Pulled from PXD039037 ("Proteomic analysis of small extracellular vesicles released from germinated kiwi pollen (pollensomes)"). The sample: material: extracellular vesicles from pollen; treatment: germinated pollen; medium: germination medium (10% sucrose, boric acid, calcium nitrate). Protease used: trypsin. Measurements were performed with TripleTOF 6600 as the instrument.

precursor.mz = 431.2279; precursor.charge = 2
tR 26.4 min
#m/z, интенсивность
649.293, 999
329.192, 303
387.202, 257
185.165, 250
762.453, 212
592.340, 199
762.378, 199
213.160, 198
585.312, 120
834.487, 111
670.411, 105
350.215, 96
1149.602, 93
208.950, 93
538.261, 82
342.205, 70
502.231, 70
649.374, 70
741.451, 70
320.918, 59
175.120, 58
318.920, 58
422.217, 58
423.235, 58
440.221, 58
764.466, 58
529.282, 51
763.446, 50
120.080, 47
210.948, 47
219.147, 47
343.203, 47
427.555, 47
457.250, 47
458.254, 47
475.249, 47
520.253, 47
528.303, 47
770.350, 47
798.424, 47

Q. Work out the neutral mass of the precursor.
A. 860.441 Da, obtained as 2 × (m/z − 1.00728).

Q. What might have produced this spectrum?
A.
#1 VLFDPDR	0.99

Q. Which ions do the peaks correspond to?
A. [(175.12, "y1+"), (387.20, "y3+"), (502.23, "y4+"), (649.29, "y5+"), (762.38, "y6+"), (213.16, "b2+"), (475.25, "b4+"), (457.25, "b4-H2O+"), (185.17, "a2+"), (422.22, "precursor-H2O++"), (120.08, "immonium F")]